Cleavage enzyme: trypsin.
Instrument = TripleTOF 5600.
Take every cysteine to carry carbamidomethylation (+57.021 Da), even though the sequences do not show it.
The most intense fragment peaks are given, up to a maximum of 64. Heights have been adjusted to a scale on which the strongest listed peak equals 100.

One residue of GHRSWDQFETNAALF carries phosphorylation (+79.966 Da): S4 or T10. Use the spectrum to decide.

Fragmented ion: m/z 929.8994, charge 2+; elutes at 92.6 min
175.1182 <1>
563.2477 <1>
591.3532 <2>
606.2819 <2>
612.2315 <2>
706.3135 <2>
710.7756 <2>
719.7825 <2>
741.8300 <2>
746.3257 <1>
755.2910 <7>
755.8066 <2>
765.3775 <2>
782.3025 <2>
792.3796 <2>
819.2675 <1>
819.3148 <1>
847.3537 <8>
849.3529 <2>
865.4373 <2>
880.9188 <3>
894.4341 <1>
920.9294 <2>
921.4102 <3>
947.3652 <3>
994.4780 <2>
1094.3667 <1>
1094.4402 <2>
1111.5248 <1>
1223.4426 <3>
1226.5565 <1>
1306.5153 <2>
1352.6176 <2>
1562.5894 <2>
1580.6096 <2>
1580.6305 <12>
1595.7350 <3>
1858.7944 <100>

The modified residue is S4: GHRS(+79.97)WDQFETNAALF. Ion(s) b7 at 947.3652, b8 at 1094.4402 and b9 at 1223.4426: match for S4, no match for T10.

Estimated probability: 99%
Explained peaks:
- 563.25: b9-H3PO4^2
- 606.28: b5-H3PO4
- 612.23: b9^2
- 706.31: b12-H3PO4^2
- 710.78: b11-H2O^2
- 719.78: b11^2
- 741.83: b13-H3PO4^2
- 755.29: b12^2
- 765.38: y7
- 782.30: b13-NH3^2
- 847.35: b14^2
- 880.92: parent-H3PO4^2
- 894.43: y8-H2O
- 947.37: b7
- 1094.44: b8
- 1223.44: b9
- 1226.56: b10-H3PO4
- 1306.52: b10-H2O
- 1562.59: b13-H2O
- 1580.63: b13
- 1595.74: b14-H3PO4
- 1858.79: parent